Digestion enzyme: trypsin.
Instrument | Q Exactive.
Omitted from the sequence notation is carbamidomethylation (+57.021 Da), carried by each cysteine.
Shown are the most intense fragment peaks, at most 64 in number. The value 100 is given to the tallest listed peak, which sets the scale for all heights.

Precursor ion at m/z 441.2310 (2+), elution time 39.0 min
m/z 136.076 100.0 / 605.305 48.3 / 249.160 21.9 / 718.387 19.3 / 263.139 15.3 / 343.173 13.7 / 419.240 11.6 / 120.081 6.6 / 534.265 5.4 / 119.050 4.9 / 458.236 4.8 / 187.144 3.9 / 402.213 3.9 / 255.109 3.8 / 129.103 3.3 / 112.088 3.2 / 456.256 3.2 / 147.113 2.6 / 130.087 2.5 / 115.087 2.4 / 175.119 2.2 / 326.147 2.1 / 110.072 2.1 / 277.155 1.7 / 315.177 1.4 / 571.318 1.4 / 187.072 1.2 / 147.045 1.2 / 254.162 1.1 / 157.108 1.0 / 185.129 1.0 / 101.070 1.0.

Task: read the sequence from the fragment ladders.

Neutral mass 880.447 Da (precursor m/z 441.2310, 2+).

Take water plus a proton (19.018) as the start and read the y series from the C-terminus:
y2 263.139: +244.121 = a gap (could be F + P, or L/I + M, in either order)
y3 419.240: +156.101 = R
y4 534.265: +115.025 = D
y5 605.305: +71.040 = A
y6 718.387: +113.082 = L/I
Between the last y ion and the whole peptide (MH+): 163.07 = Y

Sequence with mass gaps: YLADR(244.121 Da). Leu and Ile weigh the same, so both are written L.

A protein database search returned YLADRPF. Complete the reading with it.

244.121: PF, 244.121 by calculation
Total: 880.444 Da calculated, 880.447 Da from the precursor.

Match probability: 0.99
Explained peaks: {"y2": 263.139, "y3": 419.240, "y4": 534.265, "y5": 605.305, "y6": 718.387, "b2": 277.155, "y3-17": 402.213, "a2": 249.160, "internal LA": 185.129, "internal AD": 187.072, "internal RP": 254.162, "internal ADR": 343.173, "internal LADR": 456.256, "R-17 immonium": 112.088, "F immonium": 120.081, "Y immonium": 136.076}